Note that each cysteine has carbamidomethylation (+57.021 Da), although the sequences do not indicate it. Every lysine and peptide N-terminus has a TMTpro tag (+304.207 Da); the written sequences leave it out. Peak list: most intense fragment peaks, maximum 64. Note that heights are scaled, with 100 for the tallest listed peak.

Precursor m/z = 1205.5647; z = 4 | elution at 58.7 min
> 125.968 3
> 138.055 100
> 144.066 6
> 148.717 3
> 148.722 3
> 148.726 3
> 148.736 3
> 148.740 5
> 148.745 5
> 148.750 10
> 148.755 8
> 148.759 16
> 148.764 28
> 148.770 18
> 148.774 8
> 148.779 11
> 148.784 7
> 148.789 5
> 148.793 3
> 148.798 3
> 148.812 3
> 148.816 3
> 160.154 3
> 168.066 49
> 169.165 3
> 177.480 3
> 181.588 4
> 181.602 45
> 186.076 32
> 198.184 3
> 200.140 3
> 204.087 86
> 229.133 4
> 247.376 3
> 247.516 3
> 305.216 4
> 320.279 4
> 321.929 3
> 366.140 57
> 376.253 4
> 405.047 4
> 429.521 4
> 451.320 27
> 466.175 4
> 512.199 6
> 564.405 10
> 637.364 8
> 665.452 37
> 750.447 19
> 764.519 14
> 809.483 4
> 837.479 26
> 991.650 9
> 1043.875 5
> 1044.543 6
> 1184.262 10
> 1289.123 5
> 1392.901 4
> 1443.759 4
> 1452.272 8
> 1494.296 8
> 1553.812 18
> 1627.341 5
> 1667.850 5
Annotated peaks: ox HexNAc fragment 138.06, ox HexNAc 204.09, ox HexHexNAc 366.14, ox HexNAc-2H2O 168.07, y3 665.45, ox HexNAc-H2O 186.08, y1 451.32, b5 837.48, b4 750.45, Y1^2 1553.81, y4 764.52, y2 564.41, y6 991.65, b3 637.36, Y0^2 1452.27, ox HexNAc fragment 144.07, ox HexHexNAcFuc 512.20, a5 809.48, b1 376.25, whole tag 305.22
Putative peptide: AFNISPNDTSSGSCGINLVTLK plus an N-glycan near 1915 Da; its composition is open, taking the precursor as the M+1 isotope peak
Assignment confidence: 0.90
Neutral mass: 4818.230 Da

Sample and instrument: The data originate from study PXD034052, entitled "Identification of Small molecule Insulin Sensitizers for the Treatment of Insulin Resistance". The sample material stems from Mus musculus. The sample: multiplex: pooled TMTpro-16plex channels of mixed experimental conditions. Protease for the digest: trypsin. The instrument was Orbitrap Eclipse, and the fragmentation method was HCD.